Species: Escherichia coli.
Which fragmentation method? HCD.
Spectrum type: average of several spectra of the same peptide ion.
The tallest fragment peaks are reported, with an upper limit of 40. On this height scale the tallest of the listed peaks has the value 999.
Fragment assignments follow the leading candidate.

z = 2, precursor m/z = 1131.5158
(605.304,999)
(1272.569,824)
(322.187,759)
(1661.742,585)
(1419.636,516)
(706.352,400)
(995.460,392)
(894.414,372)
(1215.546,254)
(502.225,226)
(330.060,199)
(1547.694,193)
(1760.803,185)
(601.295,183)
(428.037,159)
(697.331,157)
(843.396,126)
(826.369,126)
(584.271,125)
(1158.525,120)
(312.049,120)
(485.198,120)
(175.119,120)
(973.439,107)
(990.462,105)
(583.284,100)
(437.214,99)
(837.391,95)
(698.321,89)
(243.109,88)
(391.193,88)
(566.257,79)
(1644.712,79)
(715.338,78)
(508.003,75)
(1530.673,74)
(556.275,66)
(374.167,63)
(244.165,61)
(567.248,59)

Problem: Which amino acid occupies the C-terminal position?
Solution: Arginine (R)

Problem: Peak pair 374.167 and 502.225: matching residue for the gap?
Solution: The two peaks differ by 128.058; this matches glutamine (Q), residue mass 128.059.

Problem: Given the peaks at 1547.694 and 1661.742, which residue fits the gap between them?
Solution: Observed 114.048, residue mass 114.043, matched to asparagine (N).

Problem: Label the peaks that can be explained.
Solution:
y1+ 175.119
y2+ 322.187
y3+ 437.214
y5+ 605.304
y6+ 706.352
y7+ 837.391
y8+ 894.414
y9+ 995.460
y10+ 1158.525
y11+ 1215.546
y12+ 1272.569
y13+ 1419.636
y14+ 1547.694
y15+ 1661.742
y16+ 1760.803
b4+ 374.167
b5+ 502.225
b6+ 601.295
b7+ 715.338
b8+ 843.396
b9+ 990.462
y14-NH3+ 1530.673
y15-NH3+ 1644.712
b5-NH3+ 485.198
b6-H2O+ 583.284
b6-NH3+ 584.271
b7-H2O+ 697.331
b8-NH3+ 826.369
b9-NH3+ 973.439
internal NQ 243.109

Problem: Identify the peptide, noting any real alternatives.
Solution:
#1 ATSNQVNQFGGYTGMTPADFR | 0.99

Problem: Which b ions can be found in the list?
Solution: b4, b5, b6, b7, b8 and b9.